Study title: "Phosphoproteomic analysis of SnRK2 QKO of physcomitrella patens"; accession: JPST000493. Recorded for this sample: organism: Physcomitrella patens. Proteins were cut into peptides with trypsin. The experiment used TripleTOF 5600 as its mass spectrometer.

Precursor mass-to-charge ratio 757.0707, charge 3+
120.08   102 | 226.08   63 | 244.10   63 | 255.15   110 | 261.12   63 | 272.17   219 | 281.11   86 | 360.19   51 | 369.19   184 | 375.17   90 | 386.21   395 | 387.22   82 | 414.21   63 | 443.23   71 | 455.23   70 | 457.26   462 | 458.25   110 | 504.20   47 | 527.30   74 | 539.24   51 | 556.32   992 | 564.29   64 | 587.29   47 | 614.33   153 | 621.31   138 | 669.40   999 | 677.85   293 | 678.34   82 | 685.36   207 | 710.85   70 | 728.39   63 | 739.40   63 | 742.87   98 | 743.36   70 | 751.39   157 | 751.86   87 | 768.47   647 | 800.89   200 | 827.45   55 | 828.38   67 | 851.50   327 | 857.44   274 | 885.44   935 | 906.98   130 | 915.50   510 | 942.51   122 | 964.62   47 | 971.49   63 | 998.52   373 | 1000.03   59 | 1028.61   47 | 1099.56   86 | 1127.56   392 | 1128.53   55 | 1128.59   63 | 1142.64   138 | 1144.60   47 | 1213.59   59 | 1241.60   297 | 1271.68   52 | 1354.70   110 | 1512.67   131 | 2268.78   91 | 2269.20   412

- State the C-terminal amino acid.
  Residue: arginine (R).

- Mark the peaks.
  272.17 = y2 | 386.21 = y3 | 457.26 = y4 | 556.32 = y5 | 669.40 = y6 | 768.47 = y7 | 915.50 = y8 | 1142.64 = y10 | 1271.68 = y11 | 414.21 = b4 | 527.30 = b5 | 614.33 = b6 | 685.36 = b7 | 885.44 = b9 | 443.23 = b9^2+ | 998.52 = b10 | 1127.56 = b11 | 564.29 = b11^2+ | 1241.60 = b12 | 621.31 = b12^2+ | 1354.70 = b13 | 677.85 = b13^2+ | 800.89 = b15^2+ | 857.44 = b16^2+ | 906.98 = b17^2+ | 942.51 = b18^2+ | 255.15 = y2-17 | 369.19 = y3-17 | 851.50 = y8-64 | 742.87 = b14-17^2+ | 751.39 = precursor-17^3+ | 2269.20 = precursor | 360.19 = int(LM[+15.9949]V) | 375.17 = int(NLM[+15.9949])

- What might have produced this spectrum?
  RAGELSAAELENLM[+15.9949]VIVANPR
Confidence: very strong
Alternative assignments: none found

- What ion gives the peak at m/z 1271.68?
  What appears at m/z 1271.68 is y11, namely the last 11 residues (ENLMVIVANPR), charge 1+.